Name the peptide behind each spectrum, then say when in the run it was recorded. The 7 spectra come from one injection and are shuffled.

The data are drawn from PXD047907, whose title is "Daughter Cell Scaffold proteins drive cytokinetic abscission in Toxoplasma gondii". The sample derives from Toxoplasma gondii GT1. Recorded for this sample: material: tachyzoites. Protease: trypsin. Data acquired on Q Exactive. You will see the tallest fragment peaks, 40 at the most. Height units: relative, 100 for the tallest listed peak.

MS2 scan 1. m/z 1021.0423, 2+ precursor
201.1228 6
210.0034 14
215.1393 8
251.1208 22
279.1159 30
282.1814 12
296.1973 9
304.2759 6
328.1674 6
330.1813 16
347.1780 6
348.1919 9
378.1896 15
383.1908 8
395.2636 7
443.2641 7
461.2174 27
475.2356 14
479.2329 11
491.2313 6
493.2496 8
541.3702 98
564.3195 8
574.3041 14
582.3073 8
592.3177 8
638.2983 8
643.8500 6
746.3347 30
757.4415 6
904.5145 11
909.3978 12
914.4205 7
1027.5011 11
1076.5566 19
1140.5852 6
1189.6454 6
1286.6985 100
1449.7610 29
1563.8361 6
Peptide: MFVTLYPLGDFTDPALLK 99%
Peak identities: 201.1228 is VT internal | 215.1393 is TL internal | 251.1208 is a(2) | 279.1159 is b(2) | 282.1814 is PAL internal | 330.1813 is FVT-H2O internal | 348.1919 is FVT internal | 378.1896 is b(3) | 383.1908 is PLGD internal | 395.2636 is PALL internal | 461.2174 is b(4)-H2O | 479.2329 is b(4) | 541.3702 is y(5) | 564.3195 is a(5) | 574.3041 is b(5)-H2O | 592.3177 is b(5) | 643.8500 is y(12)++ | 757.4415 is y(7) | 904.5145 is y(8) | 1076.5566 is y(10) | 1189.6454 is y(11) | 1286.6985 is y(12) | 1449.7610 is y(13)
tR = 59.4 min

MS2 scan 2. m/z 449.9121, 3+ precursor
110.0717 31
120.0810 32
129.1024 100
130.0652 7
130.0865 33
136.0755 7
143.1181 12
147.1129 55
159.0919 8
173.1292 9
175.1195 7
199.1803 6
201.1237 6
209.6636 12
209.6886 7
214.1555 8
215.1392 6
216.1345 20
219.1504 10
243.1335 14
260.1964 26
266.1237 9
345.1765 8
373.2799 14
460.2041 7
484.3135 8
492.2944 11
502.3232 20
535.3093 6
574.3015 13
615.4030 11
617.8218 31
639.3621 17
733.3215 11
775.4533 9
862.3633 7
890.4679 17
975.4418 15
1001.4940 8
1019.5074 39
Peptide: LSKEDC(+57.02)LELIK 99%
Peak identities: 129.1024 is y(1)-H2O | 130.0865 is y(1)-NH3 | 147.1129 is y(1) | 173.1292 is a(2) | 201.1237 is b(2) | 215.1392 is LE-CO internal | 216.1345 is SK internal | 243.1335 is LE internal | 260.1964 is y(2) | 345.1765 is SKE internal | 373.2799 is y(3) | 460.2041 is SKED internal | 484.3135 is y(4)-H2O | 502.3232 is y(4) | 574.3015 is y(9)++ | 615.4030 is y(5) | 617.8218 is y(10)++ | 733.3215 is b(6) | 890.4679 is y(7) | 975.4418 is b(8) | 1001.4940 is y(8)-H2O | 1019.5074 is y(8)
tR = 29.2 min

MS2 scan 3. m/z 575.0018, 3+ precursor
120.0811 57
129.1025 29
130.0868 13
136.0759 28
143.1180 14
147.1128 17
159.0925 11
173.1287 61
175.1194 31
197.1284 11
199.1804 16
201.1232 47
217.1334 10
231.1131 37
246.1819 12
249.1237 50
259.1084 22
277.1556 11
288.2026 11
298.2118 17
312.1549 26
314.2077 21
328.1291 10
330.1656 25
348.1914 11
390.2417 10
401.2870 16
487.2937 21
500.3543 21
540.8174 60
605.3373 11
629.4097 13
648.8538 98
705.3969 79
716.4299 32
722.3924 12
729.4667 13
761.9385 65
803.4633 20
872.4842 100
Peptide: SLLLSEPNLTNRPLR 99%
Peak identities: 173.1287 is a(2) | 175.1194 is y(1) | 201.1232 is b(2) | 288.2026 is y(2) | 312.1549 is LSE-H2O internal | 314.2077 is b(3) | 330.1656 is LSE internal | 540.8174 is y(9)++ | 605.3373 is y(10)++ | 648.8538 is y(11)++ | 705.3969 is y(12)++ | 761.9385 is y(13)++
tR = 35.8 min

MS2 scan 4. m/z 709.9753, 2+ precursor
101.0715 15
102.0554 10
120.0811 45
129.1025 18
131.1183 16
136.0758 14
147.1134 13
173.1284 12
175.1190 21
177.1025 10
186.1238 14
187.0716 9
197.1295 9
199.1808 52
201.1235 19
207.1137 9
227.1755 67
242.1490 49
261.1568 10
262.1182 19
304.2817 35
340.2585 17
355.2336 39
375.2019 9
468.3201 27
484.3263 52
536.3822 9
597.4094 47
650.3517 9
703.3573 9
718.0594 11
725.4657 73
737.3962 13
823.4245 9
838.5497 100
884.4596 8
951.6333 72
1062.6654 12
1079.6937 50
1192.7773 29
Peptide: LLLQLLQLPVIR 99%
Peak identities: 101.0715 is Q immonium | 175.1190 is y(1) | 197.1295 is PV internal | 199.1808 is a(2) | 227.1755 is b(2) | 242.1490 is LQ internal | 340.2585 is b(3) | 355.2336 is LLQ internal | 468.3201 is b(4) | 484.3263 is y(4) | 597.4094 is y(5) | 725.4657 is y(6) | 838.5497 is y(7) | 951.6333 is y(8) | 1062.6654 is y(9)-NH3 | 1079.6937 is y(9) | 1192.7773 is y(10)
tR = 57.6 min

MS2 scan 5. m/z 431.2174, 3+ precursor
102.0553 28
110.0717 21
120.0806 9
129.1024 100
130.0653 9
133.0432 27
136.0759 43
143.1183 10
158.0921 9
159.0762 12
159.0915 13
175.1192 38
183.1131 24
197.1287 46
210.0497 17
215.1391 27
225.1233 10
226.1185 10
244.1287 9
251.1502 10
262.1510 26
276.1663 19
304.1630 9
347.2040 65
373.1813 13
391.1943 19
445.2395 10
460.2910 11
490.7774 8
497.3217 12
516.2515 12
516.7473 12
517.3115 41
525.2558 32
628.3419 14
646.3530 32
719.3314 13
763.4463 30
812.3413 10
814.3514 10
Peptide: ELC(+57.02)DKEGLATR 99%
Peak identities: 102.0553 is a(1) | 133.0432 is C(cam) immonium | 158.0921 is y(1)-NH3 | 175.1192 is y(1) | 215.1391 is a(2) | 225.1233 is b(2)-H2O | 244.1287 is DK internal | 276.1663 is y(2) | 347.2040 is y(3) | 445.2395 is y(8)++ | 460.2910 is y(4) | 516.2515 is y(9)-H2O++ | 516.7473 is y(9)-NH3++ | 517.3115 is y(5) | 525.2558 is y(9)++ | 628.3419 is y(6)-H2O | 646.3530 is y(6)
tR = 19.2 min

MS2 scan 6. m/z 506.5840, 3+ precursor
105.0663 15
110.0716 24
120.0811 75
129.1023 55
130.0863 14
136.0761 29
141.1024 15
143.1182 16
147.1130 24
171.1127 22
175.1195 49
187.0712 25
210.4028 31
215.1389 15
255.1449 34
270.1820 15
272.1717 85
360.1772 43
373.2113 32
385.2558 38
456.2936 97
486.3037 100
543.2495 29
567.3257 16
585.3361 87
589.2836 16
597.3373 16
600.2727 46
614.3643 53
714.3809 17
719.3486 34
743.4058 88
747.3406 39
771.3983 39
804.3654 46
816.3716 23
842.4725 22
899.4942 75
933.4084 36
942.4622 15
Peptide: SSRPDGFGEEALPR 99%
Peak identities: 120.0811 is F immonium | 175.1195 is y(1) | 187.0712 is GE internal | 255.1449 is y(2)-NH3 | 272.1717 is y(2) | 385.2558 is y(3) | 456.2936 is y(4) | 543.2495 is b(5) | 567.3257 is y(5)-H2O | 585.3361 is y(5) | 600.2727 is b(6) | 714.3809 is y(6) | 719.3486 is a(7) | 747.3406 is b(7) | 771.3983 is y(7) | 804.3654 is b(8) | 933.4084 is b(9)
tR = 26.9 min

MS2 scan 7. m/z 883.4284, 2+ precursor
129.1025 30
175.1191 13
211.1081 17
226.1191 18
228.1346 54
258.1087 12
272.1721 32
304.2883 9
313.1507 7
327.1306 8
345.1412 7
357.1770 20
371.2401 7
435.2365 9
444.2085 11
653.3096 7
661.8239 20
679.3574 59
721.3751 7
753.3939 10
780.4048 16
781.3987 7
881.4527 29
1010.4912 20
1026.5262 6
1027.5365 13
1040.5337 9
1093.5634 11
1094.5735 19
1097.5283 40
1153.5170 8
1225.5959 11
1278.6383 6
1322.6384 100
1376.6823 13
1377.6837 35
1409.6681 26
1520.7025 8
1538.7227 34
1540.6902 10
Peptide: VQESPQSETTPFYPR 99%
Peak identities: 175.1191 is y(1) | 211.1081 is b(2)-NH3 | 226.1191 is PQ internal | 228.1346 is b(2) | 258.1087 is QE internal | 272.1721 is y(2) | 313.1507 is SPQ internal | 327.1306 is QES-H2O internal | 345.1412 is QES internal | 357.1770 is b(3) | 435.2365 is y(3) | 444.2085 is b(4) | 653.3096 is y(11)-NH3++ | 661.8239 is y(11)++ | 679.3574 is y(5) | 780.4048 is y(6) | 881.4527 is y(7) | 1010.4912 is y(8) | 1097.5283 is y(9) | 1225.5959 is y(10) | 1322.6384 is y(11) | 1409.6681 is y(12) | 1520.7025 is y(13)-H2O | 1538.7227 is y(13)
tR = 31.9 min